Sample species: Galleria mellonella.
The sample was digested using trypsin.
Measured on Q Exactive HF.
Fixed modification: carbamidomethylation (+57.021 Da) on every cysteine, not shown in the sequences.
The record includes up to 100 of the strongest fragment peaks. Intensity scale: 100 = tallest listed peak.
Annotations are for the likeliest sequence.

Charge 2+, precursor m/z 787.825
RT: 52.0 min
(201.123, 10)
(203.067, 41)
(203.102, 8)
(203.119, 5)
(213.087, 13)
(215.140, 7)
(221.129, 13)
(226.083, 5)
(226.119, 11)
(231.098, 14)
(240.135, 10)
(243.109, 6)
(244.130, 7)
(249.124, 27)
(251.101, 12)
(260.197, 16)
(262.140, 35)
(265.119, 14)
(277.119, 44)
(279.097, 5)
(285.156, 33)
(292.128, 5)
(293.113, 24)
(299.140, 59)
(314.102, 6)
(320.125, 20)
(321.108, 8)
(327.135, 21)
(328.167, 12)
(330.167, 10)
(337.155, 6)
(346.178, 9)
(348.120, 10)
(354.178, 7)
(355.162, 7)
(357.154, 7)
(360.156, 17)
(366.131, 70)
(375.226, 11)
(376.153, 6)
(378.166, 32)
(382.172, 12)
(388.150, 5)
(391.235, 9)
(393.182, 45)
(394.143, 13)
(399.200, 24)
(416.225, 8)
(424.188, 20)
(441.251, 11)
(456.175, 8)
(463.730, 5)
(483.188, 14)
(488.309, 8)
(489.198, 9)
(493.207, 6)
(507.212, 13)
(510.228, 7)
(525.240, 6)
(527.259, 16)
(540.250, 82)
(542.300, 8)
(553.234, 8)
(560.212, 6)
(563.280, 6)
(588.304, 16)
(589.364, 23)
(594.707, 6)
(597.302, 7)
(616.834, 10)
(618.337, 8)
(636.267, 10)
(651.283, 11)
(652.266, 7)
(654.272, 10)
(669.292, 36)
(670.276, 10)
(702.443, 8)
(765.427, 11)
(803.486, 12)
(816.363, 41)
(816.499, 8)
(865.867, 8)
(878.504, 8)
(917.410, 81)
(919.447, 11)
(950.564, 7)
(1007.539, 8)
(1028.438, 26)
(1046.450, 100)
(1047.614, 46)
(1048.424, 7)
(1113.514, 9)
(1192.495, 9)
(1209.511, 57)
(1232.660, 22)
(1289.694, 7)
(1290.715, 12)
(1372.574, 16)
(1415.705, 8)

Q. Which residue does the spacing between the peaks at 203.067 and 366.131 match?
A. The observed gap, 163.064, agrees with the residue mass of tyrosine (Y), 163.063.

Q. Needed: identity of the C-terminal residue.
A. Lysine (K)

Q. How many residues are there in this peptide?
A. It has 12 residues.

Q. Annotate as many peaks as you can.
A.
| m/z | ion |
|---|---|
| 262.140 | y2 |
| 393.182 | y3 |
| 540.250 | y4 |
| 669.292 | y5 |
| 816.363 | y6 |
| 917.410 | y7 |
| 1046.450 | y8 |
| 1209.511 | y9 |
| 1372.574 | y10 |
| 203.067 | b2 |
| 366.131 | b3 |
| 244.130 | y2-H2O |
| 376.153 | y3-NH3 |
| 651.283 | y5-H2O |
| 652.266 | y5-NH3 |
| 1028.438 | y8-H2O |
| 1192.495 | y9-NH3 |
| 348.120 | b3-H2O |
| 360.156 | ETF-H2O internal |
| 378.166 | ETF internal |
| 394.143 | FMD internal |
| 424.188 | FEF internal |
| 456.175 | YYE internal |
| 507.212 | ETFE internal |

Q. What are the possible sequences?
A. {"SDYYETFEFMDK": 0.99}

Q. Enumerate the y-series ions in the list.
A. y2, y3, y4, y5, y6, y7, y8, y9 and y10.

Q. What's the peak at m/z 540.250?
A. You are looking at y4 at m/z 540.250, which corresponds to the last 4 residues (FMDK), charge 1+.